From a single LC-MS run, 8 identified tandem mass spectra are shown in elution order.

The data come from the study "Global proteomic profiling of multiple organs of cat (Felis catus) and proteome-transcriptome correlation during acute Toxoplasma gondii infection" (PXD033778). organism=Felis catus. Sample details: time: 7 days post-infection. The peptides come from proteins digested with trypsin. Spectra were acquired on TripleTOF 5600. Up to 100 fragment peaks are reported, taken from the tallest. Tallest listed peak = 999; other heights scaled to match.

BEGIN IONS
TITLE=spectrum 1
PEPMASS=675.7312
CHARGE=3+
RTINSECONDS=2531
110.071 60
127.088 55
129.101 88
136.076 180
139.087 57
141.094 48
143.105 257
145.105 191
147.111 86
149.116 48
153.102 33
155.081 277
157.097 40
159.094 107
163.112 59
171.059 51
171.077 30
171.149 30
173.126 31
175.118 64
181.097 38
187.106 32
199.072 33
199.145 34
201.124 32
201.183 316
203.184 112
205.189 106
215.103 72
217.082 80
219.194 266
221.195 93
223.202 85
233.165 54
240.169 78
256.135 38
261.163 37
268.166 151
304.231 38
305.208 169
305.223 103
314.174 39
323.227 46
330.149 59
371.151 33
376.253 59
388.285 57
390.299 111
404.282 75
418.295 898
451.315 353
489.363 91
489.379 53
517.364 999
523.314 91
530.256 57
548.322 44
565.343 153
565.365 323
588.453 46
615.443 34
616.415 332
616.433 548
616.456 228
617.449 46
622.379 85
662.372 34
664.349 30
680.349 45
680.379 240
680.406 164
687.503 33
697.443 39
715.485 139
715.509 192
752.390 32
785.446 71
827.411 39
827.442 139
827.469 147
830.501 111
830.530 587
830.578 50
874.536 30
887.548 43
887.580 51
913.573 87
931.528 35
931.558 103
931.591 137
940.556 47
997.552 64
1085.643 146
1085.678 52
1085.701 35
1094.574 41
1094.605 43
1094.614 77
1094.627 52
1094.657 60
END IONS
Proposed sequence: [iTRAQ8plex]-LVVVDTPGLFDNK[iTRAQ8plex], 99%
Explained intensity: 50%
Backbone bonds with an ion: 12 of 12
Protein's organism: Felis catus
Assignments: 127.088 is int. PG-CO | 155.081 is int. PG | 171.149 is int. VV-CO | 187.106 is int. VD-CO | 199.072 is int. DT-H2O | 199.145 is int. VV | 215.103 is int. VD | 217.082 is int. DT | 268.166 is int. PGL | 390.299 is a1 | 418.295 is b1 | 451.315 is y1 | 489.363 is a2 | 517.364 is b2 | 530.256 is int. PGLFD | 565.365 is y2 | 616.433 is b3 | 662.372 is y3-H2O | 680.379 is y3 | 687.503 is a4 | 715.509 is b4 | 827.469 is y4 | 830.530 is b5 | 913.573 is b6-H2O | 931.591 is b6 | 940.556 is y5 | 997.552 is y6 | 1085.643 is b8 | 1094.614 is y7

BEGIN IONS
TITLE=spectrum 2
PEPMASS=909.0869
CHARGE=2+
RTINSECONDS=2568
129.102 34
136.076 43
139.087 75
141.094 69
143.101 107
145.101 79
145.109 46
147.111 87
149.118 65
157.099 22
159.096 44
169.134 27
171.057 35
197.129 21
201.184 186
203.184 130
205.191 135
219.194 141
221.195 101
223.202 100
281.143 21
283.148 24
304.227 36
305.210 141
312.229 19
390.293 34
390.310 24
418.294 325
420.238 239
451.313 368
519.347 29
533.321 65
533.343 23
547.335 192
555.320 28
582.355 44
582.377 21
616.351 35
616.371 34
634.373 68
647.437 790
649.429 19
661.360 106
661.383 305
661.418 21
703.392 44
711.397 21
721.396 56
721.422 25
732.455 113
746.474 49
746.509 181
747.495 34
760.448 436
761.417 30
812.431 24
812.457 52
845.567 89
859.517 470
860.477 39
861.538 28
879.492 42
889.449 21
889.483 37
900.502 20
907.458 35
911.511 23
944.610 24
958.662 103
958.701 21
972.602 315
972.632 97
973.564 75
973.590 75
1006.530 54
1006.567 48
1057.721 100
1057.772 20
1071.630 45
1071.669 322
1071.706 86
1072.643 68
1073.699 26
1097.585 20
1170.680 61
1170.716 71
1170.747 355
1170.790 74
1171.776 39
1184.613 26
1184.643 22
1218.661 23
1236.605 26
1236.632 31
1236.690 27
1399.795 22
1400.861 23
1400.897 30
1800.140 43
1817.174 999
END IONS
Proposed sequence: [iTRAQ8plex]-IENVVLVVPVK[iTRAQ8plex], 99%
Explained intensity: 58%
Backbone bonds with an ion: 9 of 10
Protein's organism: Felis catus
Assignments: 169.134 is int. VP-CO | 197.129 is int. VP | 305.210 is tag ion | 312.229 is int. VVL | 418.294 is b1 | 451.313 is y1 | 519.347 is a2 | 547.335 is b2 | 647.437 is y3 | 661.383 is b3 | 732.455 is a4 | 746.509 is y4 | 760.448 is b4 | 845.567 is y5 | 859.517 is b5 | 944.610 is a6 | 958.662 is y6 | 972.602 is b6 | 1057.721 is y7 | 1071.669 is b7 | 1170.747 is b8 | 1817.174 is parent

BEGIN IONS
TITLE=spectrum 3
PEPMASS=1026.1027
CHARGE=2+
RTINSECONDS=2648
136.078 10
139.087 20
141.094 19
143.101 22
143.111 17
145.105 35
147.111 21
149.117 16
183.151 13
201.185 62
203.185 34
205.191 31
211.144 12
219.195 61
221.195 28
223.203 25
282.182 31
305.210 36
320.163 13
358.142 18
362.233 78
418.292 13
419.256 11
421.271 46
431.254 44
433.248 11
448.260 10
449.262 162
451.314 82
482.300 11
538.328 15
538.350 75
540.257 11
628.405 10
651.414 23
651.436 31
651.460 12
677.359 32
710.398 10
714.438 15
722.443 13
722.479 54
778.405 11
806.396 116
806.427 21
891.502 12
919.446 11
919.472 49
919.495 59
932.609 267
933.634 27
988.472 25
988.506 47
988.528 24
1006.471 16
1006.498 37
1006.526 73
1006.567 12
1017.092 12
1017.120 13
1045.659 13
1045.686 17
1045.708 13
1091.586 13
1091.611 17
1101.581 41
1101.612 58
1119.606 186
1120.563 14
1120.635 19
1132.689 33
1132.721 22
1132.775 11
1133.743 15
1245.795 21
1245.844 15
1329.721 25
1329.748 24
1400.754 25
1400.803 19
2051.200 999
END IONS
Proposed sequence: [iTRAQ8plex]-GSPMEISLPIALSK[iTRAQ8plex], 99%
Explained intensity: 71%
Backbone bonds with an ion: 11 of 13
Protein's organism: Felis catus
Assignments: 183.151 is int. LP-CO | 211.144 is int. LP | 282.182 is int. PIA | 305.210 is tag ion | 358.142 is int. PME | 362.233 is b1 | 421.271 is a2 | 431.254 is b2-H2O | 449.262 is b2 | 451.314 is y1 | 482.300 is int. PIALS | 538.350 is y2 | 651.436 is y3 | 677.359 is b4 | 722.479 is y4 | 778.405 is a5 | 806.396 is b5 | 919.495 is b6 | 932.609 is y6 | 988.506 is b7-H2O | 1006.526 is b7 | 1017.092 is parent-H2O^2 | 1045.686 is y7 | 1091.611 is a8 | 1101.581 is b8-H2O | 1119.606 is b8 | 1132.721 is y8 | 1245.795 is y9 | 1329.748 is b10 | 1400.754 is b11 | 2051.200 is parent

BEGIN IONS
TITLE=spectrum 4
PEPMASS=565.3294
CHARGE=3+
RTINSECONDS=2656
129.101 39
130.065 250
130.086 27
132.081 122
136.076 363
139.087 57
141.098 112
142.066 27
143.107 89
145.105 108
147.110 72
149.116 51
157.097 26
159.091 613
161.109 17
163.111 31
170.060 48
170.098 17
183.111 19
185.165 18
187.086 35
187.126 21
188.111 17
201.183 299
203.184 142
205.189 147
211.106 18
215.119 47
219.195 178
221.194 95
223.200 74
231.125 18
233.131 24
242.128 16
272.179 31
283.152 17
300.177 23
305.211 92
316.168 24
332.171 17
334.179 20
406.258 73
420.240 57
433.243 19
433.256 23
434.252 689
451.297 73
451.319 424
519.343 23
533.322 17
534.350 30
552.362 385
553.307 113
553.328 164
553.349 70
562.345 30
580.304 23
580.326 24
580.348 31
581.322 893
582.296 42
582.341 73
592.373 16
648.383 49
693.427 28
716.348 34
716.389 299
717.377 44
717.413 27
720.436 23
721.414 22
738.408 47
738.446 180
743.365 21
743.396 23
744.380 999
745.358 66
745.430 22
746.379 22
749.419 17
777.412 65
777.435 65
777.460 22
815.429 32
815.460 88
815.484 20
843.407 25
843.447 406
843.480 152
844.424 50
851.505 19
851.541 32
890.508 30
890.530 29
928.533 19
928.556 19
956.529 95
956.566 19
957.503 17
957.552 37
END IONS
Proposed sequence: [iTRAQ8plex]-EFYVLWTK[iTRAQ8plex], 99%
Explained intensity: 59%
Backbone bonds with an ion: 7 of 7
Protein's organism: Felis catus
Assignments: 136.076 is immonium Y | 159.091 is immonium W | 305.211 is tag ion | 406.258 is a1 | 434.252 is b1 | 451.319 is y1 | 534.350 is y2-H2O | 552.362 is y2 | 553.328 is a2 | 581.322 is b2 | 716.389 is a3 | 720.436 is y3-H2O | 721.414 is y3-NH3 | 738.446 is y3 | 744.380 is b3 | 815.460 is a4 | 843.447 is b4 | 851.541 is y4 | 928.533 is a5 | 956.529 is b5

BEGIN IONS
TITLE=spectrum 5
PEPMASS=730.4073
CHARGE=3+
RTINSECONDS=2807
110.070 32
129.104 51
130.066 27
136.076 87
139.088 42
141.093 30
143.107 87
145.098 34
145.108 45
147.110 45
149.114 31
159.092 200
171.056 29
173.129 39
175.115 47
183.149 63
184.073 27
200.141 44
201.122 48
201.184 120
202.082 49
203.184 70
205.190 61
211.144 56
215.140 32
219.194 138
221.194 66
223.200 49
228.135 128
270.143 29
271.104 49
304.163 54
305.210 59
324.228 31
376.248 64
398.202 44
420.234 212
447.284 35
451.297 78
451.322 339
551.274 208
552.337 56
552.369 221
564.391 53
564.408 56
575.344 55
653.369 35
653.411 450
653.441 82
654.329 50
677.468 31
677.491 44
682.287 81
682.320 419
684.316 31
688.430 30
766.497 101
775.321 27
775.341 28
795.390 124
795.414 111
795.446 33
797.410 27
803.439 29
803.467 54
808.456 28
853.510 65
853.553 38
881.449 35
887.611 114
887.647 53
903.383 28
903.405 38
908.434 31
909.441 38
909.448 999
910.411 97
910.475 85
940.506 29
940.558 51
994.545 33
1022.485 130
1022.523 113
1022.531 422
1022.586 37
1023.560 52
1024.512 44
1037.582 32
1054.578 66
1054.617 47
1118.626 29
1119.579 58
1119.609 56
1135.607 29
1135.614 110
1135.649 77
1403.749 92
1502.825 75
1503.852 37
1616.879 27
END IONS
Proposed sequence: [iTRAQ8plex]-DMMLNIINSSITTK[iTRAQ8plex], 99%
Explained intensity: 50%
Backbone bonds with an ion: 12 of 13
Protein's organism: Felis catus
Assignments: 173.129 is int. SI-CO | 184.073 is int. NS-H2O | 200.141 is int. LN-CO | 201.122 is int. SI | 202.082 is int. NS | 215.140 is int. IT | 228.135 is int. LN | 305.210 is tag ion | 420.234 is b1 | 451.322 is y1 | 551.274 is b2 | 552.369 is y2 | 575.344 is y8-H2O^2 | 653.411 is y3 | 654.329 is a3 | 682.320 is b3 | 766.497 is y4 | 795.414 is b4 | 881.449 is a5 | 909.448 is b5 | 940.558 is y6 | 1022.531 is b6 | 1037.582 is y7-NH3 | 1054.617 is y7 | 1135.614 is b7

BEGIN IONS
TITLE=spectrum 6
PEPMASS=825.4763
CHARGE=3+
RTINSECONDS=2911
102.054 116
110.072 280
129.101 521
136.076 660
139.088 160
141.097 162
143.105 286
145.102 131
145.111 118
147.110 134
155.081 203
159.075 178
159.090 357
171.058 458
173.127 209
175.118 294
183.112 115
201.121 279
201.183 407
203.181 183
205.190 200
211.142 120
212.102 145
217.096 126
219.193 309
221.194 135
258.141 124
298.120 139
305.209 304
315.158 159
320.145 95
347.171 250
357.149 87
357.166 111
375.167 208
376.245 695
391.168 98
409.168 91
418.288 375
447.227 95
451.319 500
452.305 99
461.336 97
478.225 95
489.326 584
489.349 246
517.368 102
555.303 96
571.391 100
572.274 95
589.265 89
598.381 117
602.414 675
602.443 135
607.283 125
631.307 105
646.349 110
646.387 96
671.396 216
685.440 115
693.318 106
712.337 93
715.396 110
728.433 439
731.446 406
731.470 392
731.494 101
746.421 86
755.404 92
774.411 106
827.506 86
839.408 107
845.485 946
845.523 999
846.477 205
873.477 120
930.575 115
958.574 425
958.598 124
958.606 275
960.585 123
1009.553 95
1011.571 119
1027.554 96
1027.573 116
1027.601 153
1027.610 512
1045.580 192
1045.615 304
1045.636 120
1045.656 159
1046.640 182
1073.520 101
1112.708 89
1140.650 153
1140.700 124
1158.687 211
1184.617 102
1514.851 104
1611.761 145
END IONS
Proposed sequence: [iTRAQ8plex]-ALLENISIGTFSVPGGYK[iTRAQ8plex], 99%
Explained intensity: 37%
Backbone bonds with an ion: 12 of 17
Protein's organism: Felis catus
Assignments: 102.054 is immonium E | 136.076 is immonium Y | 212.102 is int. PGG | 258.141 is int. SIG | 305.209 is tag ion | 375.167 is int. PGGY | 376.245 is b1 | 451.319 is y1 | 461.336 is a2 | 489.326 is b2 | 602.414 is b3 | 671.396 is y3 | 715.396 is y11^2 | 728.433 is y4 | 731.470 is b4 | 827.506 is b5-H2O | 845.485 is b5 | 958.598 is b6 | 1011.571 is y7 | 1027.610 is b7-H2O | 1045.615 is b7 | 1140.650 is y8-H2O | 1140.700 is b8-H2O | 1158.687 is b8

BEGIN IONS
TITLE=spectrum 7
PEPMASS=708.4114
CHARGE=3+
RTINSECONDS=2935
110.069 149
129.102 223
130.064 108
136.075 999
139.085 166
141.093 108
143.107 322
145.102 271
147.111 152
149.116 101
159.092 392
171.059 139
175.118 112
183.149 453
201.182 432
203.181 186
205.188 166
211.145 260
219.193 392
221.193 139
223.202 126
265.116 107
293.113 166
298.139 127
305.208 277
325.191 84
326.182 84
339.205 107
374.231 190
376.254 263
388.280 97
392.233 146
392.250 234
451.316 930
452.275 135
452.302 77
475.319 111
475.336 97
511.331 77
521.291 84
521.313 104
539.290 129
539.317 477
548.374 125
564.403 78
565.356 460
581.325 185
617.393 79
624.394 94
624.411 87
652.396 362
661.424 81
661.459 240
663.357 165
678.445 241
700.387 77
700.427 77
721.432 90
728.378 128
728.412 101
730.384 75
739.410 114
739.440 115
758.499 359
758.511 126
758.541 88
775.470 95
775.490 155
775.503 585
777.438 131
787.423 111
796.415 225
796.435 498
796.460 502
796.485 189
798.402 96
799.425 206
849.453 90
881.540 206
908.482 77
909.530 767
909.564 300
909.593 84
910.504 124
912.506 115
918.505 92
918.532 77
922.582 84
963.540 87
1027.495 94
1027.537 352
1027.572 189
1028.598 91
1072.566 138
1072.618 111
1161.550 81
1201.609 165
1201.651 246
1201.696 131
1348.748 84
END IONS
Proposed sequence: [iTRAQ8plex]-FEFALDPLQPPIK[iTRAQ8plex], 90%
Explained intensity: 13%
Backbone bonds with an ion: 10 of 12
Protein's organism: Felis catus
Assignments: 451.316 is y1 | 452.275 is b1 | 564.403 is y2 | 581.325 is b2 | 661.459 is y3 | 700.387 is a3 | 728.378 is b3 | 758.511 is y4 | 799.425 is b4 | 912.506 is b5 | 1027.537 is b6

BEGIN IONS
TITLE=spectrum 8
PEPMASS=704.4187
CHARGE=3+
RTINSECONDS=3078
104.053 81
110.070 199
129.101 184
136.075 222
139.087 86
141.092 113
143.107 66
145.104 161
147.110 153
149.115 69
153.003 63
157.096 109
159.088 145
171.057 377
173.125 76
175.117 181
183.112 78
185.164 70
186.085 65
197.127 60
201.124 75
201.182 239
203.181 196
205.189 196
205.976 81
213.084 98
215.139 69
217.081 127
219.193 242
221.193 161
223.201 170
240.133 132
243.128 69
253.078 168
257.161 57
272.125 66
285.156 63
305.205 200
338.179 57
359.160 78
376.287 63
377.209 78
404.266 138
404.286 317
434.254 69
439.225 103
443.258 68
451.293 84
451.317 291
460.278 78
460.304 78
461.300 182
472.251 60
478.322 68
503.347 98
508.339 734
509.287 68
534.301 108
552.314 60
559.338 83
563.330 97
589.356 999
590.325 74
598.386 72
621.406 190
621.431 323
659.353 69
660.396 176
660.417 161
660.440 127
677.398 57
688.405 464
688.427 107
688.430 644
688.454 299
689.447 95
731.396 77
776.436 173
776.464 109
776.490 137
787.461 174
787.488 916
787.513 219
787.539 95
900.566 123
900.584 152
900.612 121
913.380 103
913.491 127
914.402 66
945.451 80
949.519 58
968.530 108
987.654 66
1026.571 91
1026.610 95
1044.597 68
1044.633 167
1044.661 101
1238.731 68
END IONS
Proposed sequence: [iTRAQ8plex]-VGQVVLSGVDTMLGK[iTRAQ8plex], 90%
Explained intensity: 35%
Backbone bonds with an ion: 11 of 14
Protein's organism: Felis catus
Assignments: 104.053 is immonium M | 272.125 is int. GVD | 285.156 is int. GQV | 376.287 is a1 | 404.286 is b1 | 451.317 is y1 | 461.300 is b2 | 508.339 is y2 | 534.301 is y7^2 | 589.356 is b3 | 621.431 is y3 | 688.430 is b4 | 787.488 is b5 | 900.584 is b6 | 968.530 is y6 | 1026.610 is b8-H2O | 1044.633 is b8